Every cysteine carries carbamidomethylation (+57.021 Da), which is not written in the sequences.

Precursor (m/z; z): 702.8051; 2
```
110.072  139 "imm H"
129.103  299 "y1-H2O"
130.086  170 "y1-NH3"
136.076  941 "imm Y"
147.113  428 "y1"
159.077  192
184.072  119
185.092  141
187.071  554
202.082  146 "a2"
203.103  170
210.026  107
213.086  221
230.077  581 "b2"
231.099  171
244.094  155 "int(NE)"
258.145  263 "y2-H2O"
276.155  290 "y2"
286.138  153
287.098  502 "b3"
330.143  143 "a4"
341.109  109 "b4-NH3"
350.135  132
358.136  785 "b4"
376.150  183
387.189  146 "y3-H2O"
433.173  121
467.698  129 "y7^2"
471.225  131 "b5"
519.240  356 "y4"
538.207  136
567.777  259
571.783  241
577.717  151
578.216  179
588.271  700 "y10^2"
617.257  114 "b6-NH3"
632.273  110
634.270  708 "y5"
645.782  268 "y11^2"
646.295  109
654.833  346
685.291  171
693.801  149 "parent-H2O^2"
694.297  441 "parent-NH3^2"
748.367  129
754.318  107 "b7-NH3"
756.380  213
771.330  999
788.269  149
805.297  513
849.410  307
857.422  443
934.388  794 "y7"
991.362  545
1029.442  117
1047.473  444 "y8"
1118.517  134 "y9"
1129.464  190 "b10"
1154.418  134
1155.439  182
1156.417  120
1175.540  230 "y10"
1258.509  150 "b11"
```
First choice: NDGALYHN(+0.98)NEEK (confidence 95%)
Modified residues: deamidation on N8; Formula: C58H85N17O24; Calculated monoisotopic mass: 1403.5953 Da; Precursor error: +0.2 ppm; Bonds covered: 9 of 11; Protein match: SPRY domain-containing protein 7 (SPRYD7, Q5W111); Species: Homo sapiens

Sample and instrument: The sample under study is from Homo sapiens. Protease for the digest: trypsin. Peptides were fragmented with HCD.